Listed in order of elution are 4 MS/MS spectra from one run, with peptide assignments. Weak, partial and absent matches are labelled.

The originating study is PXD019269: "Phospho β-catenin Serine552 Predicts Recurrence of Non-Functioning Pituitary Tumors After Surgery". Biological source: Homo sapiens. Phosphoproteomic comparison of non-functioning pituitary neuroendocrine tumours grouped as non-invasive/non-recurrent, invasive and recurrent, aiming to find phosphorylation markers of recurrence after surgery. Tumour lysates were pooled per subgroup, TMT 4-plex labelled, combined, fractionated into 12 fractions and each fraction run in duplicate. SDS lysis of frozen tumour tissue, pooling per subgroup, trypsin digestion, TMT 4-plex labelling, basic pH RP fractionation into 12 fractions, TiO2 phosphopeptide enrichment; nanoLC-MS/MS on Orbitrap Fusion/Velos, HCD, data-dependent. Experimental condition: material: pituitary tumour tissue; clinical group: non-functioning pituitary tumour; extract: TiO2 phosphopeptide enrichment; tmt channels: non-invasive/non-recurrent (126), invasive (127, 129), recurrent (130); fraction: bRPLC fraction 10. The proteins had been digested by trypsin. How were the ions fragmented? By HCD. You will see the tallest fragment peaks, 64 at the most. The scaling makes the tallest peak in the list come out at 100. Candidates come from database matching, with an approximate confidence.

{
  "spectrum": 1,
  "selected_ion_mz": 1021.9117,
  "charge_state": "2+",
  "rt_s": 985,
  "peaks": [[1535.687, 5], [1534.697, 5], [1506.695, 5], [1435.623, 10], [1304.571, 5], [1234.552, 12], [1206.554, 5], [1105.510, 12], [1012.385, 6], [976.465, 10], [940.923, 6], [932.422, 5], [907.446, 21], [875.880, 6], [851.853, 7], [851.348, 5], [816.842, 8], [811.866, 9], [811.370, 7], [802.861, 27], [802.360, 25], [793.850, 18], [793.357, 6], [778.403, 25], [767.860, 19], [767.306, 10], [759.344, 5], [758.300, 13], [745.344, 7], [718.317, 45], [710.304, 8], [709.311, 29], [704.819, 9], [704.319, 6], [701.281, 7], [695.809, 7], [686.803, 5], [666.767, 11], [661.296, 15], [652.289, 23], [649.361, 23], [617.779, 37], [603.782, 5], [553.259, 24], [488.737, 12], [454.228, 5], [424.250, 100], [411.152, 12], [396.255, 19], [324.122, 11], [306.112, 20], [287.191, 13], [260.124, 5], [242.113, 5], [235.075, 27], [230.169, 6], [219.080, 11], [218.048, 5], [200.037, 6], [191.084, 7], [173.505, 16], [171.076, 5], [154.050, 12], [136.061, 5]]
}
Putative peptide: (tmt)-GHPQEES(ph)EESNVSM(ox)AS
Confidence: confident, 99%
Alternative assignments: none
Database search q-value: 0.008; Source protein: Secretogranin-1 (CHGB, P05060); Organism: Homo sapiens
Peak labels:
191.08: M(ox)A-CO internal
219.08: M(ox)A internal
230.17: tag ion
235.08: SM(ox) internal
260.12: y3-CH4SO+
287.19: b1+
306.11: y3-H2O+
324.12: y3+
396.26: a2+
411.15: y4+
424.25: b2+
553.26: b8-H3PO4++
617.78: b9-H3PO4++
649.36: b4+
661.30: b10-H3PO4++
666.77: b9++
701.28: b10-H2O++
718.32: b11-H3PO4++
758.30: b11-H2O++
767.31: b11++
778.40: b5+
811.37: b13-H3PO4++
811.87: b13-H3PO4++ isotope
816.84: b12++
851.35: b13-H2O++
851.85: b13-H2O++ isotope
907.45: b6+
976.47: b7-H3PO4+
1105.51: b8-H3PO4+
1234.55: b9-H3PO4+
1435.62: b11-H3PO4+
1534.70: b12-H3PO4+
1535.69: b12-H3PO4+ isotope

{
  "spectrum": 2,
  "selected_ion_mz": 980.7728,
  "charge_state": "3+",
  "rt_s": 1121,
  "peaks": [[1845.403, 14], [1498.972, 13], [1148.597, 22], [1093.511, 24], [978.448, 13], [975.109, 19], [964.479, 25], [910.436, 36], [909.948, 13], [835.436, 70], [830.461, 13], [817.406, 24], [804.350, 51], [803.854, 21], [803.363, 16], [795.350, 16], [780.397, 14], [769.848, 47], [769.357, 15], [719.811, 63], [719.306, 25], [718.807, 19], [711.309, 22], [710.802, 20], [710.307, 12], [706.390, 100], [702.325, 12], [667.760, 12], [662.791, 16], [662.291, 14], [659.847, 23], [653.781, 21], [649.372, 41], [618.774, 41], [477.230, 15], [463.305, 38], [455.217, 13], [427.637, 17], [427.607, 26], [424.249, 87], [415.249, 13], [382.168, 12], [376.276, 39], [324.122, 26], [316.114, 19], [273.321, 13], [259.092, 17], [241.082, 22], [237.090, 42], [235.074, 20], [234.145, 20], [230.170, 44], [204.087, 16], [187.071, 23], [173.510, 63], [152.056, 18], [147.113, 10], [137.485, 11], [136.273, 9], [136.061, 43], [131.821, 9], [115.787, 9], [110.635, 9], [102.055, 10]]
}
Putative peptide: K(tmt)AEQGSEEEGEGEEEEEEGGESK(tmt)
Confidence: likely, 75%
Alternative assignments: (tmt)-KAEQGSEEEGEGEEEEEEGGESK(tmt) (unlikely, 15%)
Source protein: ATP-binding cassette sub-family F member 1 (ABCF1, Q8NE71); Organism: Homo sapiens
Peak labels, taking the likeliest candidate:
102.06: E immonium
230.17: tag ion
316.11: EEG internal
376.28: y1+
463.31: y2+
649.37: y4+
702.33: b11++
706.39: y5+
795.35: b13++
830.46: b6+
835.44: y6+
964.48: y7+
975.11: parent-NH3+++
1093.51: y8+

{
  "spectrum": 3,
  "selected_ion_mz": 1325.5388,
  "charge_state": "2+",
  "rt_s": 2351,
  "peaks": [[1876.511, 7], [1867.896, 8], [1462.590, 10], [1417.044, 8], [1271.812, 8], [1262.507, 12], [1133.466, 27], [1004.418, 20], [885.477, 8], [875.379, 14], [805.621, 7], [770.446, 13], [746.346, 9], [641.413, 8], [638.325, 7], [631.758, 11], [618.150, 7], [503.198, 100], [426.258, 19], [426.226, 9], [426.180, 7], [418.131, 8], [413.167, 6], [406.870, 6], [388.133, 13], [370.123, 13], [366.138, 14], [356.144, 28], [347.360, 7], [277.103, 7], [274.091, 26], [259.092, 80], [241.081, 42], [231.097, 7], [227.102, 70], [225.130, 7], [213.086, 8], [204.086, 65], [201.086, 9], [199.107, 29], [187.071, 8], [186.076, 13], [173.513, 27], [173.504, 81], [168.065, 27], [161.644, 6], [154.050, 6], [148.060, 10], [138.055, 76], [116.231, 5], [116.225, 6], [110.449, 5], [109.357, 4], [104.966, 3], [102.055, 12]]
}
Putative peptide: (tmt)-EEEEEEEEEAEAGEEAVPEEE
Confidence: probable, 90%
Alternative assignments: none
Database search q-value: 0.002; Source protein: Chromogranin-A (CHGA, P10645); Organism: Homo sapiens
Peak labels:
102.06: E immonium
148.06: y1+
259.09: y2-H2O+
277.10: y2+
356.14: PEE internal
388.13: y3-H2O+
503.20: y4+
746.35: b4+
875.38: b5+
1004.42: b6+
1133.47: b7+
1262.51: b8+
1462.59: b10+

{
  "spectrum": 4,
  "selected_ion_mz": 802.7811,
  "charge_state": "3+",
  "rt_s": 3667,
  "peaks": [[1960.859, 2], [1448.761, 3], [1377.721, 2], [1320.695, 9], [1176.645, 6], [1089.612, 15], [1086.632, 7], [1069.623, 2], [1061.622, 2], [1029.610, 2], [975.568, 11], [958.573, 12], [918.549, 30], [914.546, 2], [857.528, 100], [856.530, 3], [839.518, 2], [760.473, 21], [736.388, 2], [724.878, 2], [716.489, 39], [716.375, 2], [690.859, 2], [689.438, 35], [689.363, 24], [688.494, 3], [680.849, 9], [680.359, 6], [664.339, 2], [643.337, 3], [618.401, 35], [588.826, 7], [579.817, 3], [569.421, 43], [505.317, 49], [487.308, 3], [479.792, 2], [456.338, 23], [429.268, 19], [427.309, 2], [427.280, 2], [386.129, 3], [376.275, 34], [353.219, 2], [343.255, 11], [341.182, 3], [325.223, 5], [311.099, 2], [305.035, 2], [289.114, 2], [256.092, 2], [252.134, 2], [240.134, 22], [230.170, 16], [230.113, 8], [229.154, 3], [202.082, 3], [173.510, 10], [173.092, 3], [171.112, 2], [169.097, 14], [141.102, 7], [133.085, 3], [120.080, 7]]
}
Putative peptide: no peptide assigned